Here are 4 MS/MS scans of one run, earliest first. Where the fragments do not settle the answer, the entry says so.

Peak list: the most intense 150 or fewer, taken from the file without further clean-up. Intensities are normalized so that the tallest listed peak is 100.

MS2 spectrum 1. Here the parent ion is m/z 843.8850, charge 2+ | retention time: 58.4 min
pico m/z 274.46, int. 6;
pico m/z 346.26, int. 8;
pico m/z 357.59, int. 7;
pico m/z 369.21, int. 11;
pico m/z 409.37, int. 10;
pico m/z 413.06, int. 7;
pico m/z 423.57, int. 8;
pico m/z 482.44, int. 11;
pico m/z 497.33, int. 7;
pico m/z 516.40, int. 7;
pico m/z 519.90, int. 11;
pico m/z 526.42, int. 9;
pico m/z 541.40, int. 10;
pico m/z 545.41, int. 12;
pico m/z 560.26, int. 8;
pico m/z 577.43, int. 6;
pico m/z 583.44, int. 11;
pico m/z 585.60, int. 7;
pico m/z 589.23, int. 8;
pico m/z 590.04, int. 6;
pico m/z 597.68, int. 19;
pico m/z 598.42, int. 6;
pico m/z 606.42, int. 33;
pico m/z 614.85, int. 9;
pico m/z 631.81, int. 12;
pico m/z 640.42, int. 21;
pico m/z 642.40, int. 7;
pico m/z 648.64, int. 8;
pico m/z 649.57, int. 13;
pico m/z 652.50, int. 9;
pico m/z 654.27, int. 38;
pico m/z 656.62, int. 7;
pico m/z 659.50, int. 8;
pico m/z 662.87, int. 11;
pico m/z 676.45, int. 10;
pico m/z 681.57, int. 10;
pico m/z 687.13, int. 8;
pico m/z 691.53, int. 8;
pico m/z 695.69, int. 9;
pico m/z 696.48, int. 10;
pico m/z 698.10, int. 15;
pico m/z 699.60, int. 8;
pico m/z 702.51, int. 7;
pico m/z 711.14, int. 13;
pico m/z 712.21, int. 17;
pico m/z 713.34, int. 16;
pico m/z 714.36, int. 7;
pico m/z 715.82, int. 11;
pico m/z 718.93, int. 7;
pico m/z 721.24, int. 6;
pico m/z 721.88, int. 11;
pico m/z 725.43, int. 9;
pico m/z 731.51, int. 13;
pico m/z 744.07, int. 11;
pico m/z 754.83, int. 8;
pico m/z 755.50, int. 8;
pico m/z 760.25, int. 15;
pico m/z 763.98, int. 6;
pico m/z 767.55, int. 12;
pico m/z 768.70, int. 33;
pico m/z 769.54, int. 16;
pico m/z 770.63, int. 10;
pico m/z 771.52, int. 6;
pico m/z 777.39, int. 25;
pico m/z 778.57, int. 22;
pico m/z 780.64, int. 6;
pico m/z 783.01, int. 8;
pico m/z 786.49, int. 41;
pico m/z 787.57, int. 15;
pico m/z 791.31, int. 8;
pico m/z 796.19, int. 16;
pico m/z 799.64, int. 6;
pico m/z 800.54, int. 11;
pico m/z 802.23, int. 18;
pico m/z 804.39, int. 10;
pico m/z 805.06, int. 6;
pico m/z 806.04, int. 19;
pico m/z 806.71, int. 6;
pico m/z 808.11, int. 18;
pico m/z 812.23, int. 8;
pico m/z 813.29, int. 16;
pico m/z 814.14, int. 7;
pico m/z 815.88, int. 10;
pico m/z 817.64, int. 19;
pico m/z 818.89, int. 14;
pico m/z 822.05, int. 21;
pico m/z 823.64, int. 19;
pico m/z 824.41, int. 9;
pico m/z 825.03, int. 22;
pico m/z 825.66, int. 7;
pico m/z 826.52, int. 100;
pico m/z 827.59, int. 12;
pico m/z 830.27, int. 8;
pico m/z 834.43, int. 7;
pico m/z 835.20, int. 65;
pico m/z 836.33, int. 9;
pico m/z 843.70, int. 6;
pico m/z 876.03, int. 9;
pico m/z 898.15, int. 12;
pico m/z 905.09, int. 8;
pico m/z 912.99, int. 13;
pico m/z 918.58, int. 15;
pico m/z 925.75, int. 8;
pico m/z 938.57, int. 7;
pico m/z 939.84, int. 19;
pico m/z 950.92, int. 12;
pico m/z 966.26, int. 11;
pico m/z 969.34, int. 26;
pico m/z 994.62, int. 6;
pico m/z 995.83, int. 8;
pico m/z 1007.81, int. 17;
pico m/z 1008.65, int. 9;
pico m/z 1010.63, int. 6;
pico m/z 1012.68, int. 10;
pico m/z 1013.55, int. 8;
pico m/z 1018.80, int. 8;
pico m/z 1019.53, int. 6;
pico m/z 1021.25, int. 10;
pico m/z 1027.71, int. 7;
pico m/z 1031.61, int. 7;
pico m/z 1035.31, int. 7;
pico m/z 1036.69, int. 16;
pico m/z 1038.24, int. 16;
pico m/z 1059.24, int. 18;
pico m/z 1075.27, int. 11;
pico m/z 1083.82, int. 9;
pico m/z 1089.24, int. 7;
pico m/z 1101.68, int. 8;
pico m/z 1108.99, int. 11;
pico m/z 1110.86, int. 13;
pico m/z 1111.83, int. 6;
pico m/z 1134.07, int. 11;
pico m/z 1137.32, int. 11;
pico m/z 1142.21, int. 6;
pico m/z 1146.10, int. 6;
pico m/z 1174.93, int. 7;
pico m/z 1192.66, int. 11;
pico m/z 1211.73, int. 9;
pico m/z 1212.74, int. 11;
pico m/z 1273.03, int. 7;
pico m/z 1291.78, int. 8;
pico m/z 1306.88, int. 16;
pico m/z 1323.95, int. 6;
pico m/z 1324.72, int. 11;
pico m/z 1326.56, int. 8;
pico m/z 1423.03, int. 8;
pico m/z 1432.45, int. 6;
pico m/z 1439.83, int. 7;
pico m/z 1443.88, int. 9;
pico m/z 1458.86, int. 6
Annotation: no ion series assigned
Best hit: no confident match
Precursor neutral mass: 1685.755 Da

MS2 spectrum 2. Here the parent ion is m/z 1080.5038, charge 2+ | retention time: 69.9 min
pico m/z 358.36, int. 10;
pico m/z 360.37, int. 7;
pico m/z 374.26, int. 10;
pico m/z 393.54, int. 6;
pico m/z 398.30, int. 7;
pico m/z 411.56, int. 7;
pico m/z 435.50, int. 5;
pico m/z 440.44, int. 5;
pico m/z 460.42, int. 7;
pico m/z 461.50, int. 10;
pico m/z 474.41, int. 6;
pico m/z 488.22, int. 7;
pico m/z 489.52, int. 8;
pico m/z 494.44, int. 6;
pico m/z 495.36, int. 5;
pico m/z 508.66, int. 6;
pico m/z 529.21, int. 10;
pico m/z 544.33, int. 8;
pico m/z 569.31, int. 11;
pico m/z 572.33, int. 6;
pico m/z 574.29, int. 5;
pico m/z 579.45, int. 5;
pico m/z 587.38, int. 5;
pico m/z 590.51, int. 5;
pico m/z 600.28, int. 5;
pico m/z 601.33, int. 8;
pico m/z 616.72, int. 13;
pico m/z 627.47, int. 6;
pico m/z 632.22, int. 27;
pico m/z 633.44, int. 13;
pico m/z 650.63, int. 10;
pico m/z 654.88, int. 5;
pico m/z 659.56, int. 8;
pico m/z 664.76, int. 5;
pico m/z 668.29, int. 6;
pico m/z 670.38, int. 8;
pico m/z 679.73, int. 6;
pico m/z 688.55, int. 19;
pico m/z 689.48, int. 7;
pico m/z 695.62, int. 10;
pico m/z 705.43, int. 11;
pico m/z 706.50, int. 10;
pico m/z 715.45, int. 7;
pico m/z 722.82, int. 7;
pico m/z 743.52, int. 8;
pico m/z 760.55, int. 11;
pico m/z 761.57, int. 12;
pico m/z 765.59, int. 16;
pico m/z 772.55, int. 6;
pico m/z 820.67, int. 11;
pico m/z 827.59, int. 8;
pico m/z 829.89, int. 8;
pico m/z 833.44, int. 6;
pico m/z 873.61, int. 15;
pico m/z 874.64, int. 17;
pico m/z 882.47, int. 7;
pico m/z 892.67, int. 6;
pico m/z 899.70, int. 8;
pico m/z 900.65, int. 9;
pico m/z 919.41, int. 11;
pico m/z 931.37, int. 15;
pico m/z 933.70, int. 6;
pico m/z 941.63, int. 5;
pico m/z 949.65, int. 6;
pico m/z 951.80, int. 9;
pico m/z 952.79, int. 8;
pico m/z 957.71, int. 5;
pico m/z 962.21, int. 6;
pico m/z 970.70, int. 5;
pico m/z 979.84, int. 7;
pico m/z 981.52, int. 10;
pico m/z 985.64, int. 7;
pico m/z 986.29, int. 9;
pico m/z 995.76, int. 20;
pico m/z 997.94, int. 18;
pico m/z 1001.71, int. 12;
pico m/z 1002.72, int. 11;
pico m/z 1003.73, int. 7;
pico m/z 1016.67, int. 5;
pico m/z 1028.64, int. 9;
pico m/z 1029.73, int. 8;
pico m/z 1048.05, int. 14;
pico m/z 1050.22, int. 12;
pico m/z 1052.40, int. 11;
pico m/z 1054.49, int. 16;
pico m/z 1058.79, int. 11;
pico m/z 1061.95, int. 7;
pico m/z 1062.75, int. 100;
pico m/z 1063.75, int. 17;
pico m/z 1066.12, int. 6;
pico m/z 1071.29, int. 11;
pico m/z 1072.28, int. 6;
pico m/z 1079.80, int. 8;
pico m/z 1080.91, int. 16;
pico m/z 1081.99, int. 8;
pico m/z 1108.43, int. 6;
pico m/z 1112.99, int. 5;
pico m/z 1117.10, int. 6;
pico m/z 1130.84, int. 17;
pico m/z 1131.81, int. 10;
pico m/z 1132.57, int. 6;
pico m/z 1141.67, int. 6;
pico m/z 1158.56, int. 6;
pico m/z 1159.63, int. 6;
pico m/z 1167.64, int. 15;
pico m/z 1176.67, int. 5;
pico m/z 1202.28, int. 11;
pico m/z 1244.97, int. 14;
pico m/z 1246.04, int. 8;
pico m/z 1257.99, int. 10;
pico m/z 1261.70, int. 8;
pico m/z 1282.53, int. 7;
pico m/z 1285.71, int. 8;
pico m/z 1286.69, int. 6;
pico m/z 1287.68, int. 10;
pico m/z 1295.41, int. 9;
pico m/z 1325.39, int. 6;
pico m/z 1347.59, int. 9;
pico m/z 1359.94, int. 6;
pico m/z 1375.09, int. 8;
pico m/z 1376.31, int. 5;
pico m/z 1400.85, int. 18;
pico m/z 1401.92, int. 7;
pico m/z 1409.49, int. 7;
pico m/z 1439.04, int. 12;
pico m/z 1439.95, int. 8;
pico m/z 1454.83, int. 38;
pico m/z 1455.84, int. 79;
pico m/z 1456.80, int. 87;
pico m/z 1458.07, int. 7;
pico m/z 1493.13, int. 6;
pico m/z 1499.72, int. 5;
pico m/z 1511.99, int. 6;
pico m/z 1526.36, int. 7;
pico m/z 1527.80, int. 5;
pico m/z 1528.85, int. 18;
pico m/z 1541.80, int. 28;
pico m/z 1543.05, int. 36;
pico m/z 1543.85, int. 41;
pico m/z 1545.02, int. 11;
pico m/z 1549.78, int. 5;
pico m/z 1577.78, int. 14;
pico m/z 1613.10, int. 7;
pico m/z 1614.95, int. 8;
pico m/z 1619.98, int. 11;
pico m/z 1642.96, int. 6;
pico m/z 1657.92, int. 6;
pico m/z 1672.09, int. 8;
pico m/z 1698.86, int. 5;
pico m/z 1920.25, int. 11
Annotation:
374.26 → y3 +NLK
632.22 → y5 +EE
760.55 → y6 +Q
873.61 → y7 +L
1001.71 → y8 +Q
1130.84 → y9 +E
1454.83 → y12 +PNL
1541.80 → y13 +S
1159.63 → b12
1287.68 → b13 +Q
1400.85 → b14 +L
1528.85 → b15 +Q
1657.92 → b16 +E
743.52 → y6-NH3
474.41 → b5-NH3
601.33 → b7-H2O
688.55 → b8-H2O
1141.67 → b12-H2O
1131.81 → y9+i
1401.92 → b14+i
Best hit: NCGCLGASPNLEQLQEENLK (confidence 0.90)
Protein: Arginine--tRNA ligase, cytoplasmic (RARS1, P54136)
Precursor neutral mass: 2158.993 Da

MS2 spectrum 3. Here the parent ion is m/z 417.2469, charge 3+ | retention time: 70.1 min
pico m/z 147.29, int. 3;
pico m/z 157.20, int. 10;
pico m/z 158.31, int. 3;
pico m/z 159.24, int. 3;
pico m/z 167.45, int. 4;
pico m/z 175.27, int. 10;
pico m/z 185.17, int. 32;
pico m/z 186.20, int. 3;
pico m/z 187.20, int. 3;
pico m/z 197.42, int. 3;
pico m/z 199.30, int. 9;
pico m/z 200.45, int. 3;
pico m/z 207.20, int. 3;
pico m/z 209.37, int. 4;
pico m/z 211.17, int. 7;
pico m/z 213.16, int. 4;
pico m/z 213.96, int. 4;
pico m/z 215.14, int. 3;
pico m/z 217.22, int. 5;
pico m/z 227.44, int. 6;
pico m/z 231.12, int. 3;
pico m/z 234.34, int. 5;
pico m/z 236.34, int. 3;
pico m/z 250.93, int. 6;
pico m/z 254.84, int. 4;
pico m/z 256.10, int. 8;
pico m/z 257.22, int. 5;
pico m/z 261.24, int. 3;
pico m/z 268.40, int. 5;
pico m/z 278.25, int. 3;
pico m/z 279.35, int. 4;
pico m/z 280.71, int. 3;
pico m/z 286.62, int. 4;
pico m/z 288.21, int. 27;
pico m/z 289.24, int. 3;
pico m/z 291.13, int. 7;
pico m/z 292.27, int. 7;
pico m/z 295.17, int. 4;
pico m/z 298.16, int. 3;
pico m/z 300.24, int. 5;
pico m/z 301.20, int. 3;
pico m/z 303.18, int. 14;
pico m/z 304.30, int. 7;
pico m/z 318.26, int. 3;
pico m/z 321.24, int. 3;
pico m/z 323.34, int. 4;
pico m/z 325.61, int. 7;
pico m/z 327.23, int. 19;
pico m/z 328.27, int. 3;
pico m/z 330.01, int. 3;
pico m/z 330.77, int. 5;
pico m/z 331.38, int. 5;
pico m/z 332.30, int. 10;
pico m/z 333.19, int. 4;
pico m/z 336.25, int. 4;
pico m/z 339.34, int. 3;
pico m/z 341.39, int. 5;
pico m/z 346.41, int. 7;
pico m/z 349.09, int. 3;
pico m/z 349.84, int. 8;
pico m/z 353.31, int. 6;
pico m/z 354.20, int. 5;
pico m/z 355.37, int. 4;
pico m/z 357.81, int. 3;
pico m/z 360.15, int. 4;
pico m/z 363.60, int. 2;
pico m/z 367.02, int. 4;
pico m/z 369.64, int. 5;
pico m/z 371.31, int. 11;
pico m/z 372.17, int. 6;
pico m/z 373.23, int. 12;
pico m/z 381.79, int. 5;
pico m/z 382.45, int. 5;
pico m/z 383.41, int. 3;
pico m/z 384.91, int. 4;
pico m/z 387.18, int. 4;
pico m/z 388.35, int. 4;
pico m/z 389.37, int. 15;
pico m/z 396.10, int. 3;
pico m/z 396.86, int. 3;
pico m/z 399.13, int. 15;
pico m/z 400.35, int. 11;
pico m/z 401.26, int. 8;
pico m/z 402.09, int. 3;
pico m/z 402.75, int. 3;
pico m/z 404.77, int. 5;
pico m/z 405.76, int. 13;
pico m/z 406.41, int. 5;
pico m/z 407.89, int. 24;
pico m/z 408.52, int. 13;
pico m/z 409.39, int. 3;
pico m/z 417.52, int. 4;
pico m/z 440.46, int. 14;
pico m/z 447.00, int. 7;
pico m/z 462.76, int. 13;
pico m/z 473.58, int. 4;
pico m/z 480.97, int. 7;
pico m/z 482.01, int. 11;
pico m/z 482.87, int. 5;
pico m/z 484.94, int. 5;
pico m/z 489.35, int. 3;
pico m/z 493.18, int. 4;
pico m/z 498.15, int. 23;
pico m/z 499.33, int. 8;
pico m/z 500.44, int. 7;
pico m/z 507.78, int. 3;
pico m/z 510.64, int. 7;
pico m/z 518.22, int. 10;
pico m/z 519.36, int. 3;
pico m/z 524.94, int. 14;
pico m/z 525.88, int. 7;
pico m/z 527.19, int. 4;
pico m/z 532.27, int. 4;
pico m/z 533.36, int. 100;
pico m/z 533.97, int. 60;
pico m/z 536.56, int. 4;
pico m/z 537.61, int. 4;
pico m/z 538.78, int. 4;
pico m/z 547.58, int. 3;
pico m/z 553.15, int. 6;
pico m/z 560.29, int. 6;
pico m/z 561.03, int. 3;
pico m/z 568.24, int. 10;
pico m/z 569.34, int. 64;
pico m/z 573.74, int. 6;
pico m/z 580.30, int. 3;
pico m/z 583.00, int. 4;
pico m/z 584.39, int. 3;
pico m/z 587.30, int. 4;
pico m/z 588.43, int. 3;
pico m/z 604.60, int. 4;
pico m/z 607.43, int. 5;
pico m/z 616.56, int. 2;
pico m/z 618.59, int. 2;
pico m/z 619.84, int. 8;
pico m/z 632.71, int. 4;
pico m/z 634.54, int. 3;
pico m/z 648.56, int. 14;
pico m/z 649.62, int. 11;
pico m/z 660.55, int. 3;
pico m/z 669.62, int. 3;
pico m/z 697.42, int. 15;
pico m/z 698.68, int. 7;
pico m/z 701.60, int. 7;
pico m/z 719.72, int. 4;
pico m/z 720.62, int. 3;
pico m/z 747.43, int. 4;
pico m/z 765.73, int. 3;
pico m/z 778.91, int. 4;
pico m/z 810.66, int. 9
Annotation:
533.36 → y5
462.76 → y8(2+) +YRA
498.15 → y9(2+) +A
185.17 → b2 +AL
256.10 → b3 +A
327.23 → b4 +A
157.20 → a2
Best hit: ALAAYRASLVSK (confidence 0.90)
Mods: none
Calculated monoisotopic mass: 1248.7190 Da
Precursor neutral mass: 1248.719 Da

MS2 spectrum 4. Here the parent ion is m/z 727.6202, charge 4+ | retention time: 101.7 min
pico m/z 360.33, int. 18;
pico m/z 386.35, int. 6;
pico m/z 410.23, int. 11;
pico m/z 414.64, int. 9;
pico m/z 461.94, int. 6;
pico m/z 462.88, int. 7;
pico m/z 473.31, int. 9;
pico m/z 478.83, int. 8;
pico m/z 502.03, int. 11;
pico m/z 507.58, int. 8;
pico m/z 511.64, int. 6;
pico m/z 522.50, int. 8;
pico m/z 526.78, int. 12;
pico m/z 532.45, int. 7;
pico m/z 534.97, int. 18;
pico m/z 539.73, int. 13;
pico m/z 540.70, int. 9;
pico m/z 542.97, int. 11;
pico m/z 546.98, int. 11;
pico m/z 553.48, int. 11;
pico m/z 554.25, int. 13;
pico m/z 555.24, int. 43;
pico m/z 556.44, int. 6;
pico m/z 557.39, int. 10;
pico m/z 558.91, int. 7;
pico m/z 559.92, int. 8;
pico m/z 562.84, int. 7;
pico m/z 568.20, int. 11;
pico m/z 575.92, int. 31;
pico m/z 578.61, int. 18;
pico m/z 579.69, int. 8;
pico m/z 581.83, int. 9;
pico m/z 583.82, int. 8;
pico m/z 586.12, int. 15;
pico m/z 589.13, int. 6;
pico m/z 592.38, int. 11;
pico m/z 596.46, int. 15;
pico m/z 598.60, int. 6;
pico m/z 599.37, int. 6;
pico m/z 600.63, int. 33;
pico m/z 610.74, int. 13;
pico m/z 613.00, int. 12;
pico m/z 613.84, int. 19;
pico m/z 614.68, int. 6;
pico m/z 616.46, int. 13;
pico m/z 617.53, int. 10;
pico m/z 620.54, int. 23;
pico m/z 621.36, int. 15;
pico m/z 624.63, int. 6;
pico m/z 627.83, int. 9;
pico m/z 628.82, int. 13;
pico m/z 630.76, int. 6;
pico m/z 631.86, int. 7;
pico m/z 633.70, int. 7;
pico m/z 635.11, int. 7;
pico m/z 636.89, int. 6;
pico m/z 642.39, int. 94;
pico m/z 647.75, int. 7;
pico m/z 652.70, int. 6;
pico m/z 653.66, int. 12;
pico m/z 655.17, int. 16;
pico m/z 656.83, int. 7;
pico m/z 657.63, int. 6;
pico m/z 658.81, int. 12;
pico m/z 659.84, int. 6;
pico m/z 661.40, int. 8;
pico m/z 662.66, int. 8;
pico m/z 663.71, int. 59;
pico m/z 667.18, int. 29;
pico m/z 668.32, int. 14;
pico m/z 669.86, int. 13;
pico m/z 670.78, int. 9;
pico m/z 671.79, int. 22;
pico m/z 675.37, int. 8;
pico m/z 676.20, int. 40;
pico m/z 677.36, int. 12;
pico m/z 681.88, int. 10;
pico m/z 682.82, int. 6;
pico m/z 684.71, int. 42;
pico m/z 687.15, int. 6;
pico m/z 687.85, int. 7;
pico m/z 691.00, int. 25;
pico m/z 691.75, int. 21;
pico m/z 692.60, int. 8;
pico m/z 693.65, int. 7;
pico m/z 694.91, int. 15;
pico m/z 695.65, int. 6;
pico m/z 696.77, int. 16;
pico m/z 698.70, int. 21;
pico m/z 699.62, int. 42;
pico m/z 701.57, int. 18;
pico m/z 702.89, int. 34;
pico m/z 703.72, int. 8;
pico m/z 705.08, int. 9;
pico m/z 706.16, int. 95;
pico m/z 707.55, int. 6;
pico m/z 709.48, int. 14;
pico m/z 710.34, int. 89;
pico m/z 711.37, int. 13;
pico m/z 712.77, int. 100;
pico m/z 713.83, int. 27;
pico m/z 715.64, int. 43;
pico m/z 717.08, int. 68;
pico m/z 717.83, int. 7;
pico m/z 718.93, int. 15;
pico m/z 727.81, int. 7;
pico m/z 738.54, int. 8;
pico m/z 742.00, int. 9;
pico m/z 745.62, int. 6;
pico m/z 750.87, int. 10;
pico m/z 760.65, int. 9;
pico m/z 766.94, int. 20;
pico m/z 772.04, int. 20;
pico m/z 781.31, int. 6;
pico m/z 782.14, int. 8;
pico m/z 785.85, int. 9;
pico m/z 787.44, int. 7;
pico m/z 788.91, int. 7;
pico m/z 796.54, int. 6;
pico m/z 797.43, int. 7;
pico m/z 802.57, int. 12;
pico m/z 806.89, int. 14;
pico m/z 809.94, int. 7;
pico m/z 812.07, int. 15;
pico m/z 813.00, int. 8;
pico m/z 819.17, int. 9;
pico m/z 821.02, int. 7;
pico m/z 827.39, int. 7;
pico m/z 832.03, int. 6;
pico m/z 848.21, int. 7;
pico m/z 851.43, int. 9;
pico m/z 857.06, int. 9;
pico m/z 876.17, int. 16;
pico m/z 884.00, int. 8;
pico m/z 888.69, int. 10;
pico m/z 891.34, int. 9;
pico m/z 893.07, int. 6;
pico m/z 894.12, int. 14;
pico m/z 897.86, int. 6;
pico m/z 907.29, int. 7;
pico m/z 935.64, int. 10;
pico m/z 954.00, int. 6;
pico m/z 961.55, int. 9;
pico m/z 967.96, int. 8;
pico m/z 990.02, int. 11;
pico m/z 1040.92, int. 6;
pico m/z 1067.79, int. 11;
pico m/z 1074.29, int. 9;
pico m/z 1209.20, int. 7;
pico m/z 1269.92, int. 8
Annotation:
667.18 → y6
663.71 → y13(2+)
827.39 → b7
668.32 → y6+i
Best hit: [+42.0106]-DIVITQDELSKPVTSGESVSISCRSSK (confidence 0.90)
Precursor neutral mass: 2906.452 Da

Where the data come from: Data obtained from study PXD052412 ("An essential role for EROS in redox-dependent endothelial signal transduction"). The sample is from Homo sapiens. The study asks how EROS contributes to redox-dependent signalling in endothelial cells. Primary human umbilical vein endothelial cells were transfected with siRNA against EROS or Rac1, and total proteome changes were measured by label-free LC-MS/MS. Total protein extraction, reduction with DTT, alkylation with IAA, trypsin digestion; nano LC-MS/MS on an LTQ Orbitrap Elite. Recorded for this sample: strain: HUVEC; material: cells. The peptides result from digestion with trypsin. These are CID spectra acquired on LTQ Orbitrap Elite. Expect fragment mass errors of up to 0.5 m/z.